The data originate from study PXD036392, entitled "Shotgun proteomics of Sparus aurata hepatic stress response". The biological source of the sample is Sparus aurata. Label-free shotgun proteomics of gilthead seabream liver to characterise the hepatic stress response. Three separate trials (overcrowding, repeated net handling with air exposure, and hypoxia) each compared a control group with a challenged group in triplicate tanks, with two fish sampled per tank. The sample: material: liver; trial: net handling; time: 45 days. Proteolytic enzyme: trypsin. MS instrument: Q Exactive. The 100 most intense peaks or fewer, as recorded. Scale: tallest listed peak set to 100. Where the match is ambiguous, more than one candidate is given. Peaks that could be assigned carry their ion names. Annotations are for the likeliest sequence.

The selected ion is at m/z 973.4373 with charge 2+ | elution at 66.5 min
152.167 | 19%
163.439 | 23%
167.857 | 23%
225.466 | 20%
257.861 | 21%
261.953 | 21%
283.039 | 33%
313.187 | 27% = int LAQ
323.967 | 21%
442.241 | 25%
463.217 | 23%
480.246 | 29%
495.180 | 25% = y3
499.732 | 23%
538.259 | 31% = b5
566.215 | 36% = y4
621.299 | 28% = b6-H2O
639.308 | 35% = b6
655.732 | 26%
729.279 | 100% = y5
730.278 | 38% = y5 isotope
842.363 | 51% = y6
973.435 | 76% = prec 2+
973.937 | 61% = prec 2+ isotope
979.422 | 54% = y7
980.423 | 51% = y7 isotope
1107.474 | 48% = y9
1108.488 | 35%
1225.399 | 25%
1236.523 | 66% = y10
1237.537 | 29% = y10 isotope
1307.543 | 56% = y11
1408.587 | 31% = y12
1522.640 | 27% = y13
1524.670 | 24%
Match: [Gln->pyro-Glu]-QLAQNTAEGAHIYAC[Carbamidomethyl]C[Carbamidomethyl]R
Match probability: 99%
Other contenders: none
Precursor error: +1.5 ppm | Share of listed intensity explained: 69% | Backbone bonds with an ion: 10 of 16 | Measured neutral mass: 1944.860 Da | Residues the ladder does not order: Q1-Q4, G9-A10, C15-R17